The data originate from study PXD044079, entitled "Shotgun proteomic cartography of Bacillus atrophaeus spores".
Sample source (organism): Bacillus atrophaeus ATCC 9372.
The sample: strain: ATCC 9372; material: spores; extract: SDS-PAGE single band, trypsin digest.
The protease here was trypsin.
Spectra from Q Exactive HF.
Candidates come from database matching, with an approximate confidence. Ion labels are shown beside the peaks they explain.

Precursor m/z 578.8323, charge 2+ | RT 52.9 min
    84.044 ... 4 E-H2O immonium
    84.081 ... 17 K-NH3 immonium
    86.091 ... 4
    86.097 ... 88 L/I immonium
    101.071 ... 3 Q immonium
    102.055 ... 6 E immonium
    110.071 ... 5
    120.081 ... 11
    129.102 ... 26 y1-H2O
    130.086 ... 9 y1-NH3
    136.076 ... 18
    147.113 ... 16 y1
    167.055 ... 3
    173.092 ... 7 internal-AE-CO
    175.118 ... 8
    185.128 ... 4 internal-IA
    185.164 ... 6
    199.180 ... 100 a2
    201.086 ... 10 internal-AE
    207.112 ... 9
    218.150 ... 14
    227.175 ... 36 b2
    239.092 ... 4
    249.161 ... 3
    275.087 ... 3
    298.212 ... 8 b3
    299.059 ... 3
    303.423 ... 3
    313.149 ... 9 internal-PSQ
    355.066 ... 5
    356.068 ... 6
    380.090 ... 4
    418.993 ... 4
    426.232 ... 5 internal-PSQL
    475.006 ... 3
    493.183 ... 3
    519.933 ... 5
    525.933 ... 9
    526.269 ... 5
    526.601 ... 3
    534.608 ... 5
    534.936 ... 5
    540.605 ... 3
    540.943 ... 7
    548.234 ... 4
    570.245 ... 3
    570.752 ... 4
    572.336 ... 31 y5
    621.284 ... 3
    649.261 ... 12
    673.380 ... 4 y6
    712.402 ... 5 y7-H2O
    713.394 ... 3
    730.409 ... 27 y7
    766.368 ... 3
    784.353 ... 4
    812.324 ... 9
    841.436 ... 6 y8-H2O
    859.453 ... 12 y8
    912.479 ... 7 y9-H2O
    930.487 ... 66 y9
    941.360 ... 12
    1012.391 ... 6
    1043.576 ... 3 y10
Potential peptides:
#1 LIAEGTPSQLK: 0.99
Modifications: none; Molecular formula: C51H89N13O17; Monoisotopic mass: 1155.6499 Da; Mass error: +0.1 ppm; Matched intensity: 70%; Bond coverage: 7 of 10; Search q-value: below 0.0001; Residues the ladder does not order: P7-L10